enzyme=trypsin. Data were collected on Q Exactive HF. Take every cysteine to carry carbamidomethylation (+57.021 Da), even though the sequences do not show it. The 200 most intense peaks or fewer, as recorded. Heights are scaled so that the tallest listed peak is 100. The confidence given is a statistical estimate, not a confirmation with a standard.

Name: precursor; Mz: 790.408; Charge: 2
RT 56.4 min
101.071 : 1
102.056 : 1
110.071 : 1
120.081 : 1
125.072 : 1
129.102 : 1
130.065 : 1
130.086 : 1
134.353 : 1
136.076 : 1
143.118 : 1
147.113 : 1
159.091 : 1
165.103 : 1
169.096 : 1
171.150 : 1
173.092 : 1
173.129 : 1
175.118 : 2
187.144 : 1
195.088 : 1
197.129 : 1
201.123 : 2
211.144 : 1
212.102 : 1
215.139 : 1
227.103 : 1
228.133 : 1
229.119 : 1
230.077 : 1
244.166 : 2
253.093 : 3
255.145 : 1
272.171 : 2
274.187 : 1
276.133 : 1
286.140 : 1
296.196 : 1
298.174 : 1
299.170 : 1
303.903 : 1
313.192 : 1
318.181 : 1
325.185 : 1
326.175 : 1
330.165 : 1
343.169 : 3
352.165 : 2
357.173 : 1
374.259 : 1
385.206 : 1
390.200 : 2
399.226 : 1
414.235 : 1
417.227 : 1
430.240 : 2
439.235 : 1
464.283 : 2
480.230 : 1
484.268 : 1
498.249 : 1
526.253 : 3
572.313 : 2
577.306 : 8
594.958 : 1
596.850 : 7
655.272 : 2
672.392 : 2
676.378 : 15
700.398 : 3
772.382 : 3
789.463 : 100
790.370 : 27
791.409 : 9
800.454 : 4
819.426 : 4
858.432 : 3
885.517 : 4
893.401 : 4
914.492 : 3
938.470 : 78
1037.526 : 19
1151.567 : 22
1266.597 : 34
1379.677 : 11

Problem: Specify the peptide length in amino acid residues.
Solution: Residue count: 14.

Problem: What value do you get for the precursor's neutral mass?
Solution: By the relation M = (m/z − 1.00728) × 2, M is 1578.801 Da.

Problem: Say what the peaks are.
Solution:
120.08 → Imm-F
169.10 → internal AP
173.13 → a2
175.12 → y1
187.14 → internal TL-CO
197.13 → internal TL-H2O
201.12 → b2
215.14 → internal TL
229.12 → internal LD
230.08 → internal DN
255.15 → y2-NH3
272.17 → y2
296.20 → b3-H2O
326.18 → y3-NH3
330.17 → internal TLD
430.24 → y4
526.25 → b5-NH3
577.31 → y5
676.38 → y6
772.38 → b7-NH3
938.47 → y8
1037.53 → y9
1151.57 → y10
1266.60 → y11
1379.68 → y12

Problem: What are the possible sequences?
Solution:
1. VTLDNVFDVFSAPR: 99%

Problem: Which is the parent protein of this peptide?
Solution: Uncharacterized protein (PPAR00522_LOCUS6061, A0A7S0UVM6, Polytomella parva), residues 195 to 208.

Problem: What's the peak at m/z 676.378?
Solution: The identity of the m/z 676.378 peak is y6: the last 6 residues (VFSAPR), charge 1+.